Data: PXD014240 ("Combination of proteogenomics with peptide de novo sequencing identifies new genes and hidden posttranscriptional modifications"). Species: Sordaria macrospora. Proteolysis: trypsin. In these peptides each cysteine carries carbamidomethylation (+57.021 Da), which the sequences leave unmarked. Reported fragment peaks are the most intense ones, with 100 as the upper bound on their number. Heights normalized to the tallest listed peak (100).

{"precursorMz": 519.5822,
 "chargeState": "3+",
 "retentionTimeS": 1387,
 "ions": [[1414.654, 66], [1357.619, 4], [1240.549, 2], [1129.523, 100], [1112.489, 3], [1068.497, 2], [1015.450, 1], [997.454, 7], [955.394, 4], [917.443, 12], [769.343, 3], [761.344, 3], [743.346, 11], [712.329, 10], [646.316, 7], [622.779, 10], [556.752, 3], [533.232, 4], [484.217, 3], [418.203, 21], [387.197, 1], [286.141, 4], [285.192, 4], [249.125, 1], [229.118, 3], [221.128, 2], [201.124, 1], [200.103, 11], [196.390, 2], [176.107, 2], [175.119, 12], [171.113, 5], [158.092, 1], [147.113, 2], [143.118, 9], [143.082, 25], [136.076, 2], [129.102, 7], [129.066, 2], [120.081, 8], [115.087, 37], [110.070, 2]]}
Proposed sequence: AAGLDPDRDLDNER
Match confidence: 99%
Modified residues: none
Molecular formula: C62H101N21O26
Error: +1.4 ppm
Matched intensity: 87%
Bond coverage: 11 of 13
Protein match: Endoplasmic reticulum lectin (SMACR_09409, A0A8S8ZIY2)
Precursor neutral mass: 1555.725 Da
Order not fixed by the main ion series: P6-D7, N12-E13
Assigned peaks: 175.119 y1 +R | 418.203 y3 +NE | 533.232 y4 +D | 646.316 y5 +L | 761.344 y6 +D | 917.443 y7 +R | 1129.523 y9 +PD | 622.779 y10^2 +D | 1414.654 y12 +GL | 743.346 y13^2 +A | 143.082 b2 +AA | 200.103 b3 +G | 158.092 y1-NH3 | 1015.450 y8-NH3 | 1112.489 y9-NH3 | 556.752 y9-NH3^2 | 115.087 a2 | 129.066 internal-AG | 143.118 internal-GL-CO | 171.113 internal-GL | 201.124 internal-LD-CO | 229.118 internal-LD | 286.141 internal-GLD | 484.217 internal-DPDR | 712.329 internal-PDRDLD